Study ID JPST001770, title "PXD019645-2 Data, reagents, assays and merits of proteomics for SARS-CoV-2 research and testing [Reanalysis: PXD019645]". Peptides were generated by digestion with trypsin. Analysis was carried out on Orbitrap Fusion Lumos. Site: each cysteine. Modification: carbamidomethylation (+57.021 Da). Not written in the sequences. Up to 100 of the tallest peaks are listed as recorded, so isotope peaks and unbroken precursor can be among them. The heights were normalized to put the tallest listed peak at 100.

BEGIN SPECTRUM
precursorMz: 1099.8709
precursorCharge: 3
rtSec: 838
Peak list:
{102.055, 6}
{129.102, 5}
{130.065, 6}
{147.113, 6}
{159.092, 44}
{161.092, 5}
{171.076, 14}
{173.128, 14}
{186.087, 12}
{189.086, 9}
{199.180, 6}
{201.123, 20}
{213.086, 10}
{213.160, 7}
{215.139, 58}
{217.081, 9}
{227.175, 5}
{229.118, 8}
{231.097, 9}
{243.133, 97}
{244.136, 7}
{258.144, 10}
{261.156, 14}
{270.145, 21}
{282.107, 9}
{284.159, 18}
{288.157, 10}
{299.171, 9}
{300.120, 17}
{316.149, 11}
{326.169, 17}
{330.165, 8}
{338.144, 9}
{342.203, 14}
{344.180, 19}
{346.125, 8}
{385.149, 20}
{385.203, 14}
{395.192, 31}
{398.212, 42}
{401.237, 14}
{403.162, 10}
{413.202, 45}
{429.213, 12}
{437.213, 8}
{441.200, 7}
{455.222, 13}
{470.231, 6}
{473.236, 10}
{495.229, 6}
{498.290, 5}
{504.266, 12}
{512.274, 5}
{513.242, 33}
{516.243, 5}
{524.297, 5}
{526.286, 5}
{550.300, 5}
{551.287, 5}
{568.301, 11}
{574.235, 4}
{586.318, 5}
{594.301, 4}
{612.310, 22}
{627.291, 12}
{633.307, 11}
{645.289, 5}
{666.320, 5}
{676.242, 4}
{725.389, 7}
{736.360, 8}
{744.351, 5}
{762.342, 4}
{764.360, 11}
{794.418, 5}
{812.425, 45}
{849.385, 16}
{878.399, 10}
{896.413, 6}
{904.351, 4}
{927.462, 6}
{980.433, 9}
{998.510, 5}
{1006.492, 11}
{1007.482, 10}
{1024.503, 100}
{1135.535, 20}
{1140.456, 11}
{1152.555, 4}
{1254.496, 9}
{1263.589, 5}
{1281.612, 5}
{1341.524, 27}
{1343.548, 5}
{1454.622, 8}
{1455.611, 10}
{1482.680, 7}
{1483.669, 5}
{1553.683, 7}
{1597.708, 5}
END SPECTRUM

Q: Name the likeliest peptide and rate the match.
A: IETSIGQSTVIIDLTEDSNEQPDSLVDHNK (firm)

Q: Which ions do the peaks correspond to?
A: 102.055: E immonium, 129.102: y1-H2O, 147.113: y1, 161.092: int. TS-CO, 171.076: int. TS-H2O, 173.128: int. SI-CO, 186.087: int. GQ, 189.086: int. TS, 199.180: int. II-CO, 201.123: int. SI, 213.086: int. PD, 213.160: int. VI, 215.139: a2, 227.175: int. II, 229.118: int. ID, 231.097: int. ET, 243.133: b2, 244.136: b2 13C, 258.144: int. SIG, 261.156: y2, 270.145: int. STV-H2O, 282.107: int. PDS-H2O, 288.157: int. STV, 299.171: int. IGQ, 300.120: int. PDS, 316.149: int. DSL, 326.169: b3-H2O, 330.165: int. DLT, 342.203: int. IID, 344.180: b3, 346.125: int. TED, 398.212: y3, 401.237: int. STVI, 413.202: b4-H2O, 455.222: y8-H2O++, 495.229: y4-H2O, 512.274: int. PDSLV, 513.242: y4, 526.286: b5-H2O, 594.301: y5-H2O, 612.310: y5, 725.389: y6, 794.418: y7-H2O, 812.425: y7, 998.510: b10-H2O, 1006.492: y9-H2O, 1007.482: y9-NH3, 1024.503: y9, 1135.535: y10-NH3, 1152.555: y10, 1263.589: y11-H2O, 1281.612: y11, 1482.680: y13, 1597.708: y14
Looks chimeric with: LEWSEVLSNCMSEEEVEK, 2+, precursor 1099.48. Ions: 429.213: b3, 504.266: y4, 516.243: b4, 633.307: y5, 645.289: b5, 744.351: b6, 849.385: y7, 1140.456: y9, 1254.496: y10, 1341.524: y11, 1454.622: y12, 1553.683: y13